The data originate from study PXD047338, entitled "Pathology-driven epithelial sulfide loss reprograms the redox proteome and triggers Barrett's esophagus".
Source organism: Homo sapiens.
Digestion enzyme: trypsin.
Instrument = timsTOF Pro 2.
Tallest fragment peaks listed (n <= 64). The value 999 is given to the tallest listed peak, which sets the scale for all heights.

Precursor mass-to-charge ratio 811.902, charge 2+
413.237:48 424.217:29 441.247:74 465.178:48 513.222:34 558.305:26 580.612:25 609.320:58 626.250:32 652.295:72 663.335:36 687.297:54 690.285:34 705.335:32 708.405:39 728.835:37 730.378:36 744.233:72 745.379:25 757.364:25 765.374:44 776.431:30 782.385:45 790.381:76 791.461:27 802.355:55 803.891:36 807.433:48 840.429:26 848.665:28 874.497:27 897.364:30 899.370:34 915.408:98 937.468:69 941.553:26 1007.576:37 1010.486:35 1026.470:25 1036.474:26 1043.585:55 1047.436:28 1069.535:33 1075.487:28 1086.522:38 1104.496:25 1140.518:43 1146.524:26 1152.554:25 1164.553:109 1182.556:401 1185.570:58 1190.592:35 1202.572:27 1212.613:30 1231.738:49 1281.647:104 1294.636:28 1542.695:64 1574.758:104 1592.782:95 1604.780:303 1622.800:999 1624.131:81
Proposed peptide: GGVQVPAVDISSSLGGR plus an aluminium ion in place of three protons (+23.958 Da), site not determined
Match confidence: 40%
Peaks accounted for: b5-NH3 424.217; b5 441.247; y6-H2O 558.305; y7 663.335; b8 708.405; y8 776.431; y9 915.408; y12-H2O 1164.553; y12 1182.556; y13 1281.647; p 1622.800